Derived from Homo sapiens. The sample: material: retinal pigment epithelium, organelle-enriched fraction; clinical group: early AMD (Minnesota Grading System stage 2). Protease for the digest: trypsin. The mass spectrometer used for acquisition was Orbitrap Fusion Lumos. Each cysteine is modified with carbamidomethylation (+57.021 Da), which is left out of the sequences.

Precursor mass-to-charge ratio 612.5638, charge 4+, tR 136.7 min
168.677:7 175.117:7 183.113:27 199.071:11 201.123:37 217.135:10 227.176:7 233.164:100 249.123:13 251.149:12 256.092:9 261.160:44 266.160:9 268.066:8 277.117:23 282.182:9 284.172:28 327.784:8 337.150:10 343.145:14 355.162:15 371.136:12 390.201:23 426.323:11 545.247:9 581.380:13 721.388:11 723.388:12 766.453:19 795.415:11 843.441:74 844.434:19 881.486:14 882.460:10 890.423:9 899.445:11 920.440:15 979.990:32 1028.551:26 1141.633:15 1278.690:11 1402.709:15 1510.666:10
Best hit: LFEVGSEPFYHLFDGQALLHK [99%]
Formula: C117H167N27O31
Explained intensity: 63%
Backbone bonds with an ion: 12 of 20
Protein match: Retinoid isomerohydrolase (RPE65, Q16518)
Residues: 49-69
Neutral mass: 2446.226 Da
Termini: one end was not made by the enzyme
Order not shown by the fragments: L1-F2, G5-E7, P8-F9, G15-Q16, A17-L19, H20-K21
Fragment annotation: y(2) at 284.172; y(5) at 581.380; y(7) at 766.453; y(8) at 881.486; y(9) at 1028.551; y(10) at 1141.633; y(11) at 1278.690; y(12)^2+ at 721.388; y(14)^2+ at 843.441; y(17)^2+ at 979.990; b(2) at 261.160; b(3) at 390.201; y(2)-H2O at 266.160; y(15)-NH3^2+ at 899.445; a(2) at 233.164; LL internal at 227.176; FE-CO internal at 249.123; HL internal at 251.149; FE internal at 277.117; PFYH internal at 545.247